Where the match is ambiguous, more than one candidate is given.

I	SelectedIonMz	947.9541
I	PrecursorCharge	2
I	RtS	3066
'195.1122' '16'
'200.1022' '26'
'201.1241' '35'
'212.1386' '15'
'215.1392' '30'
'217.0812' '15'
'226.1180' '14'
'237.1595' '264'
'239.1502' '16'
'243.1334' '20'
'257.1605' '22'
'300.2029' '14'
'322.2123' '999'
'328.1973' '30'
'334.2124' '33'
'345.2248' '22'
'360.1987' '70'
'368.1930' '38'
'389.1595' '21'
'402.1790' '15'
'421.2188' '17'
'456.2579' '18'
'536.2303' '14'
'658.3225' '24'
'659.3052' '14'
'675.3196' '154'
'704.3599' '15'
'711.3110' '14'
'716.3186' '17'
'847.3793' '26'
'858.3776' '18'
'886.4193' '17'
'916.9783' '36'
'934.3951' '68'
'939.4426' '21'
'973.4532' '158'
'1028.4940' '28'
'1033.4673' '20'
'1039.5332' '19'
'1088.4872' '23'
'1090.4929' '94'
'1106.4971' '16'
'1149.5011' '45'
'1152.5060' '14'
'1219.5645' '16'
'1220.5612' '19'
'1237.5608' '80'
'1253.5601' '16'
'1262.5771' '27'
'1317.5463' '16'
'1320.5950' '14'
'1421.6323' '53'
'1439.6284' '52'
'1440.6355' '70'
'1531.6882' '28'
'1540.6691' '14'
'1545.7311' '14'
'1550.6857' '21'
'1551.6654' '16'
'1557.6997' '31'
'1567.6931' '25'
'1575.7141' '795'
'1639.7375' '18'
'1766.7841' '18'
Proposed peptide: KGAAQW(+15.99)FGVSGDWEGQR, 90%
Mods: oxidation on W6
Molecular formula: C84H119N25O26
Theoretical neutral mass: 1893.8758 Da
Protein match: Inactive rhomboid protein 2 (RHBDF2, Q6PJF5)
Taxon: Homo sapiens
Neutral mass: 1893.894 Da
Peak labels:
- 360.20: y3
- 675.32: y5
- 847.38: y7
- 934.40: y8
- 1033.47: y9
- 1090.49: y10
- 1237.56: y11
- 1439.63: y12
- 1567.69: y13
- 1766.78: y16
- 257.16: b3
- 328.20: b4
- 456.26: b5
- 658.32: b6
- 1220.56: b12
- 1219.56: y11-H2O
- 1421.63: y12-H2O
- 711.31: y12-H2O++
- 1550.69: y13-NH3
- 239.15: b3-H2O
- 300.20: a4
- 939.44: precursor-NH3++
- 200.10: internal AQ
- 402.18: internal AQW(+15.99)
- 1440.64: y12 isotope

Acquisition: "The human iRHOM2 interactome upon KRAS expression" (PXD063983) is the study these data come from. Organism(s): Homo sapiens. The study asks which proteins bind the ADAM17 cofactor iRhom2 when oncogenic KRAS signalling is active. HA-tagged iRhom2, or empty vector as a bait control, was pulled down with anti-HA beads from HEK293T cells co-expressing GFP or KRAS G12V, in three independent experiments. Sample conditions: material: cells (anti-HA immunoprecipitate); genotype: HA-iRhom2 wild type; treatment: KRAS G12V expression; medium: DMEM high glucose with 10% FBS; extract: anti-HA pull-down, on-bead tryptic digest. The peptides result from digestion with trypsin. Fragmentation: HCD; instrument: Q Exactive.